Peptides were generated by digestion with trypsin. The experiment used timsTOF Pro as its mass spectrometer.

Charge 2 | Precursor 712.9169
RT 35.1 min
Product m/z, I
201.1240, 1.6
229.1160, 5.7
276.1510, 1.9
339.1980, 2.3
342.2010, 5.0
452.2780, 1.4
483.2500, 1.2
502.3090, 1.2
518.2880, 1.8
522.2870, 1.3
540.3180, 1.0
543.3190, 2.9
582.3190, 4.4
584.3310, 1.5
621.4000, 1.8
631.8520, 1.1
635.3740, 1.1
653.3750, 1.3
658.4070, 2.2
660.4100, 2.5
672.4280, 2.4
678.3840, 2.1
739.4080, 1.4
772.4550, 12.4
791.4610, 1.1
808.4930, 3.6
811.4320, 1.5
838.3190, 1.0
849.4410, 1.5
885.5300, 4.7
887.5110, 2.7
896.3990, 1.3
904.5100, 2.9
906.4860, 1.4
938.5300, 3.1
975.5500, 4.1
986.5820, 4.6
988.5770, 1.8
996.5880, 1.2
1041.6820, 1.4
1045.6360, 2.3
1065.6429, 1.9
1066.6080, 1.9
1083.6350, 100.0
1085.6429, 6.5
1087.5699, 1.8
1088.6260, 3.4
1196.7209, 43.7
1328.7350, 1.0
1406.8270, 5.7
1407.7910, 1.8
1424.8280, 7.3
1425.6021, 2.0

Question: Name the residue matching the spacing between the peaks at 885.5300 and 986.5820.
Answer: Observed 101.0520, residue mass 101.0477, matched to threonine (T).

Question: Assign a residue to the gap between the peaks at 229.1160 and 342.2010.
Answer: A gap of 113.0850 fits leucine or isoleucine (L/I), residue mass 113.0841.

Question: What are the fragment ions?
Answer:
276.1510 → y2
658.4070 → y6
772.4550 → y7
885.5300 → y8
986.5820 → y9
1083.6350 → y10
1196.7209 → y11
229.1160 → b2
342.2010 → b3
653.3750 → b6
1065.6429 → y10-H2O
1066.6080 → y10-NH3
522.2870 → b5-H2O
635.3740 → b6-H2O
906.4860 → b9-NH3
201.1240 → a2
1424.8280 → parent
483.2500 → int PTING
582.3190 → int PTINGV

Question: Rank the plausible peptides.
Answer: VELPTINGVILEK (0.99)

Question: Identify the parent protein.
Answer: Elongin-C (PDIGIT_LOCUS679, A0A9W4U3F5), residues 51 to 63.

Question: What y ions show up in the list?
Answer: y2, y6, y7, y8, y9, y10 and y11.